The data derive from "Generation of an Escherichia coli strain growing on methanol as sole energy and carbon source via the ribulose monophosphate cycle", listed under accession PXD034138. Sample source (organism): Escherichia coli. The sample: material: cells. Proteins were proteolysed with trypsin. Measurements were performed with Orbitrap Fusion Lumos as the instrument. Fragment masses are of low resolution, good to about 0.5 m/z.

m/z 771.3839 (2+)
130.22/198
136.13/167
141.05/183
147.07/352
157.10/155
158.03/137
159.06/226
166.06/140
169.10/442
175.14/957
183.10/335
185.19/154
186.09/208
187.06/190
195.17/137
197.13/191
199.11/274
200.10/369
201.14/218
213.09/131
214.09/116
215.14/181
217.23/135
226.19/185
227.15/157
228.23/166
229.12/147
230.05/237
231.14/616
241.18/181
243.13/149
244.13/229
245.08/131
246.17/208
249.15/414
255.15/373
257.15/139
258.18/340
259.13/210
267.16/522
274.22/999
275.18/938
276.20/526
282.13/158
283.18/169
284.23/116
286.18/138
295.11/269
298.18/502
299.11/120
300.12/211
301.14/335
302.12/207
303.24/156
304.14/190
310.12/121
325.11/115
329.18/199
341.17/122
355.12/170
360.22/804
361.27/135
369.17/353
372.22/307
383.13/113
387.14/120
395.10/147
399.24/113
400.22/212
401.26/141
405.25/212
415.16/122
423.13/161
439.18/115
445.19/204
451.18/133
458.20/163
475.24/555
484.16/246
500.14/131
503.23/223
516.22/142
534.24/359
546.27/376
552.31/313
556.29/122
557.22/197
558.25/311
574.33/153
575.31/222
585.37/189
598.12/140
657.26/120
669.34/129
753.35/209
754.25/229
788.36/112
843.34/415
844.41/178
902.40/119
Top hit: EFKFFPAEAN[Deamidated]GGVK - strong, 95%
Mods: deamidation on N10
Precursor error: -1.9 ppm
Intensity explained: 20%
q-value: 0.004
Measured neutral mass: 1540.753 Da
Order taken from the database: E1-K3, P6-E8
Fragment assignments: 147.07 (y1), 246.17 (y2), 249.15 (a2), 286.18 (y3-NH3), 303.24 (y3), 360.22 (y4), 361.27 (y4 isotope), 387.14 (b3-H2O), 405.25 (b3), 458.20 (y5-NH3), 475.24 (y5), 534.24 (b4-H2O or b9++), 546.27 (y6), 552.31 (b4), 843.34 (y9), 844.41 (y9 isotope)